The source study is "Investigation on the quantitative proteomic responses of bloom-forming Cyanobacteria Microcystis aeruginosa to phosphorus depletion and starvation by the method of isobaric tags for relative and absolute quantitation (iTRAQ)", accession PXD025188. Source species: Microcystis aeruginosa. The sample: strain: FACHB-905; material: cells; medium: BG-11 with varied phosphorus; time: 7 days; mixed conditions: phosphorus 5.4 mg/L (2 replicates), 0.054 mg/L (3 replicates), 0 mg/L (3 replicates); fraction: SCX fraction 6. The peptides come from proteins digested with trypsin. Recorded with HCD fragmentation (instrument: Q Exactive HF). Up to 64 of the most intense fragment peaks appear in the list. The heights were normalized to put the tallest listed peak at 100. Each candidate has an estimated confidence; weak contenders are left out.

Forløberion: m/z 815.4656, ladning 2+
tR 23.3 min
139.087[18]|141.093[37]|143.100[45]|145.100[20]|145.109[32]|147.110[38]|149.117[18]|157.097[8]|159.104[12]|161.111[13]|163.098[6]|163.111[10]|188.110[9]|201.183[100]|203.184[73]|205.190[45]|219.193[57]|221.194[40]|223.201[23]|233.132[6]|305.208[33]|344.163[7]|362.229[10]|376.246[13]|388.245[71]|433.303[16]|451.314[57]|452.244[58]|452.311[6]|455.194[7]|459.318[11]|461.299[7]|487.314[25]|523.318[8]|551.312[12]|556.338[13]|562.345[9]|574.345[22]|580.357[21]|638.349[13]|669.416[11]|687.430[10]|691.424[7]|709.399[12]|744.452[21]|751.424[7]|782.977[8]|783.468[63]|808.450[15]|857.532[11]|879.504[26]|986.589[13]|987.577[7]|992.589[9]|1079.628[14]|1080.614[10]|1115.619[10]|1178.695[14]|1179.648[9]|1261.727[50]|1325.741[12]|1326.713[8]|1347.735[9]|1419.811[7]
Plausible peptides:
  [iTRAQ8plex]-M[Oxidation]VSLGLEEK[iTRAQ8plex] (confidence 0.99)
PTMs: an iTRAQ 8-plex tag on the N-terminus, oxidation on M1 and an iTRAQ 8-plex tag on K9; Calculated monoisotopic mass: 1628.9269 Da; Mass error: -6.3 ppm; Bond coverage: 8 of 8; Source protein: PHA-specific acetoacetyl-CoA reductase (phaB, B0JWU0); Residues: 1-9; Protein's organism: Microcystis aeruginosa
Peak labels:
* 451.314 = y1
* 580.357 = y2
* 709.399 = y3
* 879.504 = y5
* 992.589 = y6
* 1079.628 = y7
* 1178.695 = y8
* 452.244 = b1
* 551.312 = b2
* 638.349 = b3
* 751.424 = b4
* 808.450 = b5
* 433.303 = y1-H2O
* 562.345 = y2-H2O
* 487.314 = b2-CH4SO
* 574.345 = b3-CH4SO
* 687.430 = b4-CH4SO
* 744.452 = b5-CH4SO
* 857.532 = b6-CH4SO
* 1115.619 = b8-CH4SO
* 523.318 = a2
* 783.468 = precursor-CH4SO++